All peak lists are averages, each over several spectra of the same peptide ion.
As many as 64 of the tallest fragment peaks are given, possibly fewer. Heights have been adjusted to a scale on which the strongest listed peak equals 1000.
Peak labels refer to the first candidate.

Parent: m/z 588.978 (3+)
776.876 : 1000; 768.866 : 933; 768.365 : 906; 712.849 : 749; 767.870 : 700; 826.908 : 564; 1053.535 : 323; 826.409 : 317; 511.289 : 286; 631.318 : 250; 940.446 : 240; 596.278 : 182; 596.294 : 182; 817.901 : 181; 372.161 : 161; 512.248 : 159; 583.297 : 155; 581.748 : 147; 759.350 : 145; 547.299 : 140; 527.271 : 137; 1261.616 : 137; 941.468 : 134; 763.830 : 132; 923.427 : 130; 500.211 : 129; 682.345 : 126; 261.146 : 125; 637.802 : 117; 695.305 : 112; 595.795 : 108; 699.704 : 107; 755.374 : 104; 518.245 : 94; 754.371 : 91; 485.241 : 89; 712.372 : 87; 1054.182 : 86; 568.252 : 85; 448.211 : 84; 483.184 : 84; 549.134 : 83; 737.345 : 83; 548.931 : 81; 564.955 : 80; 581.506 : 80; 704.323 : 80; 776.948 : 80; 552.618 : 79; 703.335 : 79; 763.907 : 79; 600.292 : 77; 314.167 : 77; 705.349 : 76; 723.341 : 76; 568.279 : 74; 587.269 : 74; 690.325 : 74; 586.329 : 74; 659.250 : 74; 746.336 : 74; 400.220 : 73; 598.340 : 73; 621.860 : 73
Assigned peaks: 261.146 y2, 511.289 y4, 754.371 y6, 940.446 y7, 1053.535 y8, 527.271 y8 2+, 595.795 y9 2+, 1261.616 y10, 631.318 y10 2+, 712.849 y11 2+, 776.876 y12 2+, 518.245 y12 3+, 826.409 y13 2+, 712.372 b6, 737.345 y6-NH3, 923.427 y7-NH3, 587.269 y9-NH3 2+, 704.323 y11-NH3 2+, 767.870 y12-H2O 2+, 768.365 y12-NH3 2+, 817.901 y13-NH3 2+, 583.297 parent-NH3 3+, 372.161 internal YAH, 485.241 internal YAHL, 500.211 internal QYAH, 768.866 y12-NH3 2+ 13C, 826.908 y13 2+ 13C
Putative IDs:
#1 LVQYAHLWQDHLNK (0.99)
Mods: none
Formula: C82H121N23O21
Intensity explained: 69%
Backbone bonds with an ion: 10 of 13
Residues whose order the peaks leave open: Q9-D10, H11-L12, N13-K14

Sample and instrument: The sample under study is from Zea mays. The technique used to fragment the peptides was CID.